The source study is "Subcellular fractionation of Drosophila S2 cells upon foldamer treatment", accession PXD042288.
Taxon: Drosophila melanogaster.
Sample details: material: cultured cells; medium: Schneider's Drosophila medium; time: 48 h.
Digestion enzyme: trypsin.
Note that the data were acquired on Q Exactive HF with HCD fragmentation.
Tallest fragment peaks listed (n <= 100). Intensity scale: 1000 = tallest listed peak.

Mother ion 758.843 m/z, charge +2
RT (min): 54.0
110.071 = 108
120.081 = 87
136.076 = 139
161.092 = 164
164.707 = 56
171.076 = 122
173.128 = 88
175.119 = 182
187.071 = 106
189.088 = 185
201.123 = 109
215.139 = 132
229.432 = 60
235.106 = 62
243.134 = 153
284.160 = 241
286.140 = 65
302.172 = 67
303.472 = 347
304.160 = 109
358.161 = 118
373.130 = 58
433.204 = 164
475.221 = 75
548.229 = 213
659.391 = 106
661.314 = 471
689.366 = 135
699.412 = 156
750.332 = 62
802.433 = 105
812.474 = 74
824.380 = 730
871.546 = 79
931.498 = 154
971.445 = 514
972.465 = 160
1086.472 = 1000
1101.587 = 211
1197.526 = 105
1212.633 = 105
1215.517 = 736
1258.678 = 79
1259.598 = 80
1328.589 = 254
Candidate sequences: {"TSLEDFYLDEER": "99%"}
Mods: none
Elemental formula: C66H97N15O26
Explained intensity: 71%
Backbone bonds with an ion: 10 of 11
From protein: Pigment epithelium-derived factor (SERPINF1, Q95121)
Location: 224-235
Annotation: {"1086.472": "y8", "1215.517": "y9", "824.380": "y6", "971.445": "y7", "661.314": "y5", "1328.589": "y10", "284.160": "b3-H2O", "548.229": "y4", "189.088": "b2", "175.119": "y1", "161.092": "a2", "433.204": "y3", "243.134": "internal LE", "136.076": "immonium Y", "215.139": "internal LE-CO", "171.076": "b2-H2O", "358.161": "internal LED", "201.123": "internal SL", "304.160": "y2", "173.128": "internal SL-CO", "120.081": "immonium F", "302.172": "b3", "750.332": "prec-NH3^2"}